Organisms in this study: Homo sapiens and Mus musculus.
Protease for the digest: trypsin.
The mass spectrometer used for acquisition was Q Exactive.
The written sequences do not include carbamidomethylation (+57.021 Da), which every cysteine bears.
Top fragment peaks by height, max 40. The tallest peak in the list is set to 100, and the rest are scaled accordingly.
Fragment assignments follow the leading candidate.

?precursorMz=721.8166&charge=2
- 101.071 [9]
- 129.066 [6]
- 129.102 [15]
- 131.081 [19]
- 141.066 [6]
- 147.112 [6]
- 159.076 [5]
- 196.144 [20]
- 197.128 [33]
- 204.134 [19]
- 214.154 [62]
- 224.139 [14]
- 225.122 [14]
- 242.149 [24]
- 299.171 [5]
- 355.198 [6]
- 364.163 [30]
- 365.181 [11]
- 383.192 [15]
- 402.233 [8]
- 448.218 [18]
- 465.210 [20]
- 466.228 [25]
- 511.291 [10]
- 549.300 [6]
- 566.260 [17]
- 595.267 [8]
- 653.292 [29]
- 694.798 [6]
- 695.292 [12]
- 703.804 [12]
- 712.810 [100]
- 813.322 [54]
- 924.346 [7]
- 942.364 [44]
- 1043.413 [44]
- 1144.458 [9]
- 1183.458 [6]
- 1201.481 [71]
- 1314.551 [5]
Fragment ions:
147.112 y1
204.134 y2
364.163 y3
465.210 y4
566.260 y5
653.292 y6
813.322 y7
942.364 y8
1043.413 y9
1144.458 y10
1201.481 y11
242.149 b2
299.171 b3
129.102 y1-18
924.346 y8-18
224.139 b2-18
225.122 b2-17
383.192 b4-17
101.071 a1
214.154 a2
712.810 precursor-18(2+)
131.081 int. GT-28
141.066 int. GT-18
159.076 int. GT
First choice: QLGTTECSTTCGK
P(correct): 0.99
Theoretical neutral mass: 1441.6177 Da
Error: +0.6 ppm
Intensity explained: 77%
Cleavages seen: 11 of 12
Stretches of unproven order: Q1-L2